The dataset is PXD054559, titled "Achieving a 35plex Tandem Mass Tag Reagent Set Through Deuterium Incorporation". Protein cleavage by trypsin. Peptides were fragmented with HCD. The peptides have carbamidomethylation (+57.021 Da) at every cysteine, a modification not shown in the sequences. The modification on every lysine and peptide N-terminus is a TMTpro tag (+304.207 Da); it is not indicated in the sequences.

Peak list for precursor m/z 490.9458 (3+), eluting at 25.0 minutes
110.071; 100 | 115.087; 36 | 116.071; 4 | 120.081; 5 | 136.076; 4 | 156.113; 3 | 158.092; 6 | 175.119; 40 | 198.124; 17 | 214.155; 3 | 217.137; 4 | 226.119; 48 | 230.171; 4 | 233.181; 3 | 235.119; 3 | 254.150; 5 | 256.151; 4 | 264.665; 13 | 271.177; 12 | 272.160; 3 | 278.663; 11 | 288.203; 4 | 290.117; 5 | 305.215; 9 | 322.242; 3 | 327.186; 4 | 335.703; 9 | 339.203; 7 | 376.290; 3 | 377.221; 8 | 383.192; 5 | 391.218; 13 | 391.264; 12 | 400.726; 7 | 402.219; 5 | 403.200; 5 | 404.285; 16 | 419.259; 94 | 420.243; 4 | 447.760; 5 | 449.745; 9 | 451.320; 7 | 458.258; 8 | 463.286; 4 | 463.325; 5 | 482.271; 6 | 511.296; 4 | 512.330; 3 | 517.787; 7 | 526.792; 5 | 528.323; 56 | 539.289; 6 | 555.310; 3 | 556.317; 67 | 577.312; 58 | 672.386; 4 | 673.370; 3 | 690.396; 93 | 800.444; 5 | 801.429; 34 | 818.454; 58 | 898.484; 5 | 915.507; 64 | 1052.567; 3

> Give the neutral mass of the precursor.
1469.816 Da, which is the difference m/z − 1.00728 multiplied by 3.

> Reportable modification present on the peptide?
None.

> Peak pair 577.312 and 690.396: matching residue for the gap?
Gap 113.084: leucine or isoleucine (L/I), residue mass 113.084.

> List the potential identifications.
NHPQLSAMIR [99%]

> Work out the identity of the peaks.
mz,ion
110.07,imm(H)
158.09,y(1)-NH3
175.12,y(1)
198.12,internal-PQ-CO
226.12,internal-PQ
235.12,internal-HP
254.15,internal-LSA-H2O
271.18,y(2)-NH3
272.16,internal-LSA
278.66,b(2) 2+
288.20,y(2)
290.12,internal-SAM
305.22,intact tag
327.19,b(3) 2+
339.20,internal-PQL
391.22,b(4) 2+
391.26,a(1)
400.73,y(7)-H2O 2+
402.22,y(3)-NH3
403.20,internal-LSAM
419.26,b(1)
447.76,b(5) 2+
449.75,y(8)-NH3 2+
458.26,y(8) 2+
482.27,b(6)-H2O 2+
517.79,b(7)-H2O 2+
526.79,b(7) 2+
528.32,a(2)
539.29,b(2)-NH3
556.32,b(2)
577.31,y(5)
672.39,y(6)-H2O
673.37,y(6)-NH3
690.40,y(6)
800.44,y(7)-H2O
801.43,y(7)-NH3
818.45,y(7)
898.48,y(8)-NH3
915.51,y(8)

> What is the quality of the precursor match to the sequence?
That is an error of +3.9 ppm, since the calculated m/z is 490.9439.